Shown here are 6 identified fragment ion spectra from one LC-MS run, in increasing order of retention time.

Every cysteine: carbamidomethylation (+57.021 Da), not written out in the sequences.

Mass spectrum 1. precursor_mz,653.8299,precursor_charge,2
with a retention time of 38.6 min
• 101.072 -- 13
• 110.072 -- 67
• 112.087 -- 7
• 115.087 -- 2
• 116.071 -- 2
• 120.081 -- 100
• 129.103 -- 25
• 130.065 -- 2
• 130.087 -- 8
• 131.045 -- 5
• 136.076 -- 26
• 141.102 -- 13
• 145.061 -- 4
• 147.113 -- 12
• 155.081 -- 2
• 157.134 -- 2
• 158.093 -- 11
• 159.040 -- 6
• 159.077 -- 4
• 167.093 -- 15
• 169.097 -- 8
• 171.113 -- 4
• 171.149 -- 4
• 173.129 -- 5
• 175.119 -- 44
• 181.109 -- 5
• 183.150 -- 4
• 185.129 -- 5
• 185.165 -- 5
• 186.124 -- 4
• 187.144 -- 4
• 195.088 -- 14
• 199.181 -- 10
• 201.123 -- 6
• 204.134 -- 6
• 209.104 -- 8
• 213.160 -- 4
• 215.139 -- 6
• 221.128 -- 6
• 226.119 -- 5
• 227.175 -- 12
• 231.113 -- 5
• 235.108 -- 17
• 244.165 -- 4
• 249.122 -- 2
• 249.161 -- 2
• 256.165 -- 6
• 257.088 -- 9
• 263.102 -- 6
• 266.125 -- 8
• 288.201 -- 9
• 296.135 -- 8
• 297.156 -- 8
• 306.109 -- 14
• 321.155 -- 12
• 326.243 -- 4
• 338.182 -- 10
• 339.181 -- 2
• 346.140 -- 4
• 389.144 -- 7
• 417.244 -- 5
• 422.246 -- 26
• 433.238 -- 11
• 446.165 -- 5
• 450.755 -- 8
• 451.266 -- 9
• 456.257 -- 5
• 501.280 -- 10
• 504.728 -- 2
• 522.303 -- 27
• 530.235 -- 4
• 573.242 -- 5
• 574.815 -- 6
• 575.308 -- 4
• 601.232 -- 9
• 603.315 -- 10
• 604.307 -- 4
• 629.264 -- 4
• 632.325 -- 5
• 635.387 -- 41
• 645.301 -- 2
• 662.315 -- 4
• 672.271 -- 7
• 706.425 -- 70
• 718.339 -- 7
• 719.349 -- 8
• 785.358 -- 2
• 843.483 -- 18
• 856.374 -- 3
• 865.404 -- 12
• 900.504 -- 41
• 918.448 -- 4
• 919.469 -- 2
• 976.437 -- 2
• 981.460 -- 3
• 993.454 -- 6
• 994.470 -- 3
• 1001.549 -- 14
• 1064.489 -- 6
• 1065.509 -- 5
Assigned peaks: 175.12: y1 +R, 338.18: y2 +Y, 451.27: y3 +L, 522.30: y4 +A, 635.39: y5 +L, 706.43: y6 +A, 843.48: y7 +H, 422.25: y7^2+, 900.50: y8 +G, 450.76: y8^2+, 1001.55: y9 +T, 501.28: y9^2+, 574.82: y10^2+ +F, 159.04: b1 +[Carbamyl]-D, 306.11: b2 +F, 601.23: b5 +TGH, 672.27: b6 +A, 785.36: b7 +L, 158.09: y1-NH3, 321.16: y2-NH3, 389.14: b3-H2O, 446.17: b4-H2O, 131.05: a1, 573.24: a5, 157.13: int AL-CO, 159.08: int TG, 167.09: int GH-CO, 181.11: int HA-CO, 185.13: int AL, 195.09: int GH, 209.10: int HA, 221.13: int FT-CO, 231.11: int FT-H2O, 249.12: int FT, 256.17: int ALA, 266.13: int GHA, 296.14: int TGH, 110.07: immonium H, 112.09: immonium R-NH3, 120.08: immonium F, 136.08: immonium Y
What it could be:
#1 [Carbamyl]-DFTGHALALYR 99%

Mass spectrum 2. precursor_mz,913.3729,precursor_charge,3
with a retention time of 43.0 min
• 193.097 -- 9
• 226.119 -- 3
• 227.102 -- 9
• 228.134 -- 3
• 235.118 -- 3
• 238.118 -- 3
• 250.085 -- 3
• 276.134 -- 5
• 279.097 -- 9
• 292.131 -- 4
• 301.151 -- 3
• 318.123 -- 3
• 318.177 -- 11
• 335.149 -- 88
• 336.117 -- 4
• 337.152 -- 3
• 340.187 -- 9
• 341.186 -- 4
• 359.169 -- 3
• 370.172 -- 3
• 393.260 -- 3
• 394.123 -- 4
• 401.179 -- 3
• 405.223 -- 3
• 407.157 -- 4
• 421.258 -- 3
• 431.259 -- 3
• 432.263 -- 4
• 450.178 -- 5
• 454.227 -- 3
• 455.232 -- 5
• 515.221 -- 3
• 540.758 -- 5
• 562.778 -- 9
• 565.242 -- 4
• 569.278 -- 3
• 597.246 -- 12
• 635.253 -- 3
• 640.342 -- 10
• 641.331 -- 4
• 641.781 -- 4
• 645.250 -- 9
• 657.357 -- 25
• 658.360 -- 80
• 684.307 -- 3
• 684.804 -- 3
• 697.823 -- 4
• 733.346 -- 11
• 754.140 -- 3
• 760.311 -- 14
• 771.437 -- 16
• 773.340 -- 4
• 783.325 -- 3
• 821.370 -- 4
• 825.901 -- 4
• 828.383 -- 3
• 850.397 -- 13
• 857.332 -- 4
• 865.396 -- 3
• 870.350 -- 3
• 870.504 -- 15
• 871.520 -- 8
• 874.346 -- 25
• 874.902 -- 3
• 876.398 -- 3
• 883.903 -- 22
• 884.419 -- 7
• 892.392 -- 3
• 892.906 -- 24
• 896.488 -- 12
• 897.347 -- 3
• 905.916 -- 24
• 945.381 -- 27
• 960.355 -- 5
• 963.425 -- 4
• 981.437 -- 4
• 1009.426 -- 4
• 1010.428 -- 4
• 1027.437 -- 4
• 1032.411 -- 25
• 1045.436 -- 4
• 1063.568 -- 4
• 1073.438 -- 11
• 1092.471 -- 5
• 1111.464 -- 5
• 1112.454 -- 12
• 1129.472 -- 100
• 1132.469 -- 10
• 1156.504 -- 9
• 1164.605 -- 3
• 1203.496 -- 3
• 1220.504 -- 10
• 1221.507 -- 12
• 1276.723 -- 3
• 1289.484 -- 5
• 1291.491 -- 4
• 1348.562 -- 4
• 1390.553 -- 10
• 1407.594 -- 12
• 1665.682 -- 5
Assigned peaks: 335.15: y2 +CR, 450.18: y3 +D, 597.25: y4 +F, 760.31: y5 +Y, 874.35: y6 +N, 945.38: y7 +A, 1032.41: y8 +S, 1129.47: y9 +P, 565.24: y9^2+, 645.25: y10^2+ +C, 1390.55: y11 +T, 1665.68: y13 +FQ, 292.13: b3 +AGY, 407.16: b4 +D, 960.36: b9, 1073.44: b10 +I, 1220.50: b11 +F, 1348.56: b12 +Q, 318.12: y2-NH3, 857.33: y6-NH3, 1111.46: y9-H2O, 1112.45: y9-NH3, 1156.50: b11-CH4SO, 1045.44: a10, 235.12: int PH, 276.13: int FQ, 279.10: int YD, 336.12: int GYD, 370.17: int PSAN, 394.12: int YDD, 405.22: int GPHI, 1221.51: b11 13C
What it could be:
#1 AGYDDM[Oxidation]GPHIFQTCPSANYFDCR 99%

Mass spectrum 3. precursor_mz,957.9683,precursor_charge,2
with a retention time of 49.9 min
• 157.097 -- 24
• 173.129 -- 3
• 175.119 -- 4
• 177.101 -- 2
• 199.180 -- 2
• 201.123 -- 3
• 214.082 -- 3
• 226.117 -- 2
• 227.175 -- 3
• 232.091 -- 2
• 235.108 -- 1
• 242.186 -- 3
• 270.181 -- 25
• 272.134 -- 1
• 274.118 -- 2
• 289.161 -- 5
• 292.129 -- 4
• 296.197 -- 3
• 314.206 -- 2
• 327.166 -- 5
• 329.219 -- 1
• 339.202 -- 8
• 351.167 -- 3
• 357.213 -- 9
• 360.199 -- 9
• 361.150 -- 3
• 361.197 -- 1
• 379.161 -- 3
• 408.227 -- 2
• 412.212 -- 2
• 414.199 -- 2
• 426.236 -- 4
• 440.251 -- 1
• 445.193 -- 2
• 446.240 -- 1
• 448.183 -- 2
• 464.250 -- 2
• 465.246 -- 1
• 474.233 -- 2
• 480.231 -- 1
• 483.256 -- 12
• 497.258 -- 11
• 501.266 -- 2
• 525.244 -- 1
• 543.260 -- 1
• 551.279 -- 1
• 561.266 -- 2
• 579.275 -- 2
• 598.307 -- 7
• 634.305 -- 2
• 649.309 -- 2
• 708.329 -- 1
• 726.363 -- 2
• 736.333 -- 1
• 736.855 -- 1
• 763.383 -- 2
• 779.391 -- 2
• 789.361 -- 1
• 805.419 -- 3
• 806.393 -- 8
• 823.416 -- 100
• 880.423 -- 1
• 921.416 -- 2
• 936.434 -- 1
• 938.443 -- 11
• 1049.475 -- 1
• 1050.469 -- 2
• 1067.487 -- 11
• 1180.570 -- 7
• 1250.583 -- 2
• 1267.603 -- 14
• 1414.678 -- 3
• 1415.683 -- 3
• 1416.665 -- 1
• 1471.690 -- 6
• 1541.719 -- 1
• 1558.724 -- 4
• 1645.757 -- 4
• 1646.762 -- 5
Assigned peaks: 175.12: y1 +R, 289.16: y2 +N, 360.20: y3 +A, 497.26: y4 +H, 598.31: y5 +T, 726.36: y6 +Q, 823.42: y7 +P, 938.44: y8 +D, 1067.49: y9 +E, 1180.57: y10 +L, 1267.60: y11 +S, 634.31: y11^2+, 1414.68: y12 +F, 1471.69: y13 +G, 1558.72: y14 +S, 1645.76: y15 +S, 157.10: b1 +[Carbamyl]-L, 270.18: b2 +L, 357.21: b3 +S, 501.27: b5 +SG, 272.13: y2-NH3, 480.23: y4-NH3, 806.39: y7-NH3, 921.42: y8-NH3, 1049.48: y9-H2O, 1050.47: y9-NH3, 525.24: y9-H2O^2+, 1250.58: y11-NH3, 339.20: b3-H2O, 426.24: b4-H2O, 483.26: b5-H2O, 242.19: a2, 329.22: a3, 173.13: int LS-CO, 201.12: int LS, 214.08: int SSG-H2O, 226.12: int PQ, 232.09: int SSG, 235.11: int FS, 274.12: int SGF-H2O, 292.13: int SGF, 327.17: int PQT, 379.16: int SSGF, 445.19: int SLED, 649.31: int PQTHAN, 1415.68: y12 13C, 1646.76: y15 13C
What it could be:
#1 [Carbamyl]-LLSSGFSLEDPQTHANR 99%

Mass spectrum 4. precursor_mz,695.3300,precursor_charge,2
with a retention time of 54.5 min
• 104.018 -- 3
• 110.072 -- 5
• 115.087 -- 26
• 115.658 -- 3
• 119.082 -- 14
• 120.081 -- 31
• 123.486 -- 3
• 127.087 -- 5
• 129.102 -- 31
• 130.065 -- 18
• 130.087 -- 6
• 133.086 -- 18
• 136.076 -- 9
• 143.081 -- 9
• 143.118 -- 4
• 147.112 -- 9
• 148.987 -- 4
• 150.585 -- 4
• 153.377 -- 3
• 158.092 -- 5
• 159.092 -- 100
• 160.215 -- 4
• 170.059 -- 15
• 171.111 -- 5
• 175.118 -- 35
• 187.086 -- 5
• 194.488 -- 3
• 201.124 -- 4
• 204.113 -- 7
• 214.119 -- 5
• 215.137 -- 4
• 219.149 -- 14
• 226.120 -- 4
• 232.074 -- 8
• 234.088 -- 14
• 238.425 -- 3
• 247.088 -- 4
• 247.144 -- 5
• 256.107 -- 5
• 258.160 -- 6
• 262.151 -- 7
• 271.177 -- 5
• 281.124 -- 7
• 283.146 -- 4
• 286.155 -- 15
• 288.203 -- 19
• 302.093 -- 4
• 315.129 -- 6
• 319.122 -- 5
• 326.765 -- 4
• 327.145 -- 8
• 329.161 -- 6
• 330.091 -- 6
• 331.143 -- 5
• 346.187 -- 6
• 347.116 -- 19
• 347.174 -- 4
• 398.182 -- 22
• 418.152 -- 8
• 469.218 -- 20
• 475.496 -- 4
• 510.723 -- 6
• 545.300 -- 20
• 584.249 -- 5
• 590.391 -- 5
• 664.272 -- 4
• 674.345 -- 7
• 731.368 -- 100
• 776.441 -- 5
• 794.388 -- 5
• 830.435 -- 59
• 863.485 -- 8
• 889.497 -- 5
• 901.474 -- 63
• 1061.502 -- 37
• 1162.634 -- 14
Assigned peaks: 175.12: y1 +R, 288.20: y2 +L, 545.30: y4 +QE, 674.35: y5 +E, 731.37: y6 +G, 830.44: y7 +V, 901.47: y8 +A, 1061.50: y9 +C, 143.08: b1 +[Carbamyl]-V, 329.16: b2 +W, 158.09: y1-NH3, 271.18: y2-NH3, 115.09: a1, 143.12: int AV-CO, 171.11: int AV, 232.07: int CA, 315.13: int GEQ, 319.12: int WC-CO, 331.14: int CAV, 347.12: int WC, 418.15: int WCA, 159.09: immonium W
What it could be:
#1 [Carbamyl]-VWCAVGEQELR 99%

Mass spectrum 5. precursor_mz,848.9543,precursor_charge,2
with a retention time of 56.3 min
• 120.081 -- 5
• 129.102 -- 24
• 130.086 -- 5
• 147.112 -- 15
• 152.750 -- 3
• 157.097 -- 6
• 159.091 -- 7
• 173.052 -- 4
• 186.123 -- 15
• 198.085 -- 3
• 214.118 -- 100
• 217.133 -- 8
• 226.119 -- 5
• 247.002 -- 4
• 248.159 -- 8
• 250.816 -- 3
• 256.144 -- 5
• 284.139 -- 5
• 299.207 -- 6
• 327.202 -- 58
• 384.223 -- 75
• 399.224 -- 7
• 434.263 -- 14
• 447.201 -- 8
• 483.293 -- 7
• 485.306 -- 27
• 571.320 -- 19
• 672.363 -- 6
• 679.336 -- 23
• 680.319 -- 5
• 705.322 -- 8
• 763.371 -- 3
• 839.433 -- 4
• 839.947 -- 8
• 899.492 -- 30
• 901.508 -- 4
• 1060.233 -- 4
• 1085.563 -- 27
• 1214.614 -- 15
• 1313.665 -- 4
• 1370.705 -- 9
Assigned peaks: 147.11: y1 +K, 248.16: y2 +T, 434.26: y4 +SV, 571.32: y5 +H, 672.36: y6 +T, 899.49: y9 +GGL, 1085.56: y10 +W, 1214.61: y11 +E, 1313.67: y12 +V, 1370.71: y13 +G, 214.12: b2 +[Carbamyl]-GL, 327.20: b3 +L, 384.22: b4 +G, 483.29: b5 +V, 129.10: y1-H2O, 130.09: y1-NH3, 186.12: a2, 299.21: a3, 839.95: prec-H2O^2+, 157.10: int GV, 399.22: int LGVE, 159.09: immonium W
What it could be:
#1 [Carbamyl]-GLLGVEWGGLTHSVTK 99%

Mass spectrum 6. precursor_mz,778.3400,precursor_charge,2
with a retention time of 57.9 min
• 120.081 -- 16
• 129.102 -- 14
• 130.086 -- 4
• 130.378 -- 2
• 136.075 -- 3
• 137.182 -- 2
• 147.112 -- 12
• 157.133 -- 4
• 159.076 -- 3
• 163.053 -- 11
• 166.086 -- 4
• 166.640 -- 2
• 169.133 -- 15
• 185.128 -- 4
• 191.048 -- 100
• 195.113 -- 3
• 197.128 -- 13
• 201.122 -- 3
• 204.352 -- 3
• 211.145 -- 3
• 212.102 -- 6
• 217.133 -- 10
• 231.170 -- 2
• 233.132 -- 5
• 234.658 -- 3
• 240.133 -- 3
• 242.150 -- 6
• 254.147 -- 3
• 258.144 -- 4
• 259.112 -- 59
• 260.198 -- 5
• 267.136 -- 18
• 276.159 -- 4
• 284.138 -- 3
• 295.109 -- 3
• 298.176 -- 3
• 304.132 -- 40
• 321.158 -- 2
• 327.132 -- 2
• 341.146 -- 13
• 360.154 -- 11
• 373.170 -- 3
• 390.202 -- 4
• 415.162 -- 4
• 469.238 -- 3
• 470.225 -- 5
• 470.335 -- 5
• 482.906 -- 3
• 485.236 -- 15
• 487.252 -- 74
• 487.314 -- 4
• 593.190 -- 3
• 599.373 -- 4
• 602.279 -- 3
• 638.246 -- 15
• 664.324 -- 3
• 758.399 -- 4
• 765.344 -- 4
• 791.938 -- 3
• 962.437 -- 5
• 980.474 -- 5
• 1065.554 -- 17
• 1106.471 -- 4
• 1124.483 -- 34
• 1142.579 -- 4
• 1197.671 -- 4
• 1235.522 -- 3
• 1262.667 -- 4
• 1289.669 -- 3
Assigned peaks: 147.11: y1 +K, 276.16: y2 +E, 390.20: y3 +N, 487.25: y4 +P, 602.28: y5 +D, 765.34: y6 +Y, 1124.48: y9 +PFD, 191.05: b1 +[Carbamyl]-M[Oxidation], 304.13: b2 +L, 129.10: y1-H2O, 130.09: y1-NH3, 258.14: y2-H2O, 373.17: y3-NH3, 469.24: y4-H2O, 470.23: y4-NH3, 1106.47: y9-H2O, 1235.52: y10-NH3, 240.13: b2-CH4SO, 415.16: b3-NH3, 163.05: a1, 212.10: int PN, 242.15: int LQ, 327.13: int DPN, 341.15: int PNE, 360.15: int PFD, 638.25: int PFDYD, 120.08: immonium F, 136.08: immonium Y
What it could be:
#1 [Carbamyl]-M[Oxidation]LQPFDYDPNEK 99%

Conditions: Species: Homo sapiens. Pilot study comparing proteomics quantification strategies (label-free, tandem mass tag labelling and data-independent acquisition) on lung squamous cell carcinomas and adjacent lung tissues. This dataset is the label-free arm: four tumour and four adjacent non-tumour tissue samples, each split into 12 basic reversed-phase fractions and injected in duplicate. Recorded for this sample: material: lung tissue; clinical group: lung squamous cell carcinoma tumor; method: label-free LC-MS/MS, Q Exactive, basic reversed-phase fractionation; fraction: bRPLC fraction 12. Fragmentation = HCD.